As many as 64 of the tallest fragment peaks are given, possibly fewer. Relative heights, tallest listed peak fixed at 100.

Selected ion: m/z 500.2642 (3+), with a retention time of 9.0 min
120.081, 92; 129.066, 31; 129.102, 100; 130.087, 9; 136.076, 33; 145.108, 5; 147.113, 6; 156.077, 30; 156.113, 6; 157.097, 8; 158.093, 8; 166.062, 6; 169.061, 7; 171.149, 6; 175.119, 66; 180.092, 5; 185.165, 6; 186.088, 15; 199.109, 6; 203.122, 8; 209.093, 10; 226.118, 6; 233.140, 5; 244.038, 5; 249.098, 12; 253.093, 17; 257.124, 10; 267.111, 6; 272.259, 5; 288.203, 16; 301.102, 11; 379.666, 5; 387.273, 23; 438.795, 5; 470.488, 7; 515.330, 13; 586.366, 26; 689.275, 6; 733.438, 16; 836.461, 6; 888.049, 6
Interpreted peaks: 175.12 -> y(1) +R, 288.20 -> y(2) +L, 387.27 -> y(3) +V, 515.33 -> y(4) +Q, 586.37 -> y(5) +A, 733.44 -> y(6) +F, 129.07 -> b(2) +AG, 257.12 -> b(3) +Q, 158.09 -> y(1)-NH3, 186.09 -> int GQ, 249.10 -> int EH-H2O, 253.09 -> int HD, 267.11 -> int EH, 120.08 -> Imm-F
Peptide matches:
- AGQEHDKFAQVLR [almost certain]
PTMs: none | Observed mass: 1497.771 Da

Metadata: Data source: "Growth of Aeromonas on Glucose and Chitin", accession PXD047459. Species in the dataset: Aeromonas bestiarum and Aeromonas rivuli. Experimental condition: strain: DSM 13956; material: culture supernatant (secretome); medium: M9 minimal medium with amorphous chitin 0.5 g/L. The digestion used trypsin. Note that the data were acquired on Q Exactive HF with HCD fragmentation.